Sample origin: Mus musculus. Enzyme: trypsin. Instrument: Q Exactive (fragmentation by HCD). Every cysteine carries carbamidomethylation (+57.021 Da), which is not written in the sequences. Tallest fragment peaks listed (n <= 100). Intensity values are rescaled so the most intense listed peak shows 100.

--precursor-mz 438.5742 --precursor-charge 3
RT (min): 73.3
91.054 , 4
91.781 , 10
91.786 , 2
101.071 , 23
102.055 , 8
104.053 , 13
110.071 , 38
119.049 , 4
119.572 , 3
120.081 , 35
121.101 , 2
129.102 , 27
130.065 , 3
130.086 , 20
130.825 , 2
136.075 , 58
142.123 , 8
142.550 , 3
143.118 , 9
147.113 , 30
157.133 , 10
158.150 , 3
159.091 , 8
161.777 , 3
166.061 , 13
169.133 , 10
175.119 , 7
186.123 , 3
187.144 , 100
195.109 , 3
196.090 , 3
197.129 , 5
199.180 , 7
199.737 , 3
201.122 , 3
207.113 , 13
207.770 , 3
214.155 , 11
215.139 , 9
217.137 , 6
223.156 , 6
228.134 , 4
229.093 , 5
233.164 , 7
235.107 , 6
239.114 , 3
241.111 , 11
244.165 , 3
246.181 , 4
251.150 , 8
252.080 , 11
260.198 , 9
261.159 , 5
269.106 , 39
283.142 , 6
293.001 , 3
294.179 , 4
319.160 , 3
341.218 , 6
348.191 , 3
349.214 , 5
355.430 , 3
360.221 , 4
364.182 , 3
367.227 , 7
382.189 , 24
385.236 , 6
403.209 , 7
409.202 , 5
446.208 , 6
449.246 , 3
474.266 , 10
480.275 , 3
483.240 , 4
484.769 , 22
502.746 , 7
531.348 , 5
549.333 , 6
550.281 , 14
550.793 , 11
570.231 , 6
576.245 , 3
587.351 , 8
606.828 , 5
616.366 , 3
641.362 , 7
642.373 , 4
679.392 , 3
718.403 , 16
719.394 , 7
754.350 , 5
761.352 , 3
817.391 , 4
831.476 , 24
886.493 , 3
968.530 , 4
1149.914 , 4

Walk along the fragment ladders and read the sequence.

The precursor at m/z 438.5742 with charge 3+ has a neutral mass of 1312.701 Da.

y series, C-terminal end first, starting from the mass of water plus a proton (19.018):
y1 147.113: +128.095 = K
y2 246.181: +99.068 = V
y3 360.221: +114.040 = N
y4 474.266: +114.045 = N
y5 587.351: +113.085 = L/I
y7 831.476: +244.125 = a gap that may be F + P, or L/I + M (this step gives no order)
y8 968.530: +137.054 = H
Intact peptide (MH+) less the final y ion: 345.18 = residues left unassigned

b ladder (N-terminus first), start = proton (1.007):
b2 215.139: +214.132 = a gap that may be L/I + T (this step gives no order)
b4 483.240: +268.101 = a gap that may be H + M (this step gives no order)

Joining the ladders at b 215.139 and y 968.530: 131.05 = M

Putting the steps together: <gap 214.132>MH<gap 244.125>LNNVK. This is not a full sequence. L = Leu or Ile.

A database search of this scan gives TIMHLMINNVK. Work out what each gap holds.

TI weighs 214.132, for the gap of 214.132.
LM weighs 244.125, for the gap of 244.125.
Its calculated mass is 1312.700 Da, and the precursor gives 1312.701.

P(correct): 99%
Annotated peaks: y1 (147.113), y2 (246.181), y3 (360.221), y4 (474.266), y5 (587.351), y5++ (294.179), y7 (831.476), y8 (968.530), y8++ (484.769), y9++ (550.281), y10++ (606.828), b2 (215.139), b4 (483.240), b6++ (364.182), y1-H2O (129.102), y1-NH3 (130.086), b2-H2O (197.129), a2 (187.144), int IMH (382.189), imm. M (104.053), imm. H (110.071)